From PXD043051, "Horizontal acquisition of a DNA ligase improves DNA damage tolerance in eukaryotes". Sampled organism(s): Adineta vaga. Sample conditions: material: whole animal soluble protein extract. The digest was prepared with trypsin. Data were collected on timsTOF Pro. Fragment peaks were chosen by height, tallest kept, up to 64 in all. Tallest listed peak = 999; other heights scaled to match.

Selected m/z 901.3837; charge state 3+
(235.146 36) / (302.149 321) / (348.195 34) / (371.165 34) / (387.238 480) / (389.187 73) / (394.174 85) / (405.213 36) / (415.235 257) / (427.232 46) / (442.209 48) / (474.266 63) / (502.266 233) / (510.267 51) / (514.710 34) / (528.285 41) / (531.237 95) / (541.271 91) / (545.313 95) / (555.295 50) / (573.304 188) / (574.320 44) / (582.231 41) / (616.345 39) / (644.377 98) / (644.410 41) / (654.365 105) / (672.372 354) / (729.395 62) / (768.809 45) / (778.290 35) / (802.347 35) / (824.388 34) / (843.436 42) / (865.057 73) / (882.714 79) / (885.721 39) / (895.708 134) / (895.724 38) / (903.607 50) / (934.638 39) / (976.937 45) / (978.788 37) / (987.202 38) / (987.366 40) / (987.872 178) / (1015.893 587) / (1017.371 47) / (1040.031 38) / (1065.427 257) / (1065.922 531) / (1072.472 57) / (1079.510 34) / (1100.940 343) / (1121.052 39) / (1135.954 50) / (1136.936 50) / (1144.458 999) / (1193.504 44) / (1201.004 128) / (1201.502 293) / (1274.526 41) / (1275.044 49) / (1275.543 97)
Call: GPFISAVGNC(+57.02)YC(+57.02)VNHFTC(+57.02)SHC(+57.02)SK
Conf.: confident, 99%
Alternatives: none
Calculated mass: 2701.1294 Da | Share of listed intensity explained: 76% | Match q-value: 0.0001 | Precursor neutral mass: 2701.129 Da
Fragment annotation: 302.149 b_3, 348.195 int(FIS), 387.238 a_4, 394.174 y_3, 415.235 b_4, 502.266 b_5, 531.237 y_4, 555.295 b_6-H2O, 573.304 b_6, 582.231 y_9^2+, 644.377 a_7, 654.365 b_7-H2O, 672.372 b_7, 729.395 b_8, 768.809 y_12^2+, 778.290 y_6, 843.436 b_9, 895.708 parent-NH3^3+, 987.366 y_15^2+, 1015.893 y_16^2+, 1065.427 y_17^2+, 1065.922 y_17^2+ isotope, 1100.940 y_18^2+, 1135.954 y_19-NH3^2+, 1144.458 y_19^2+, 1201.004 y_20^2+, 1201.502 y_20^2+ isotope, 1274.526 y_21^2+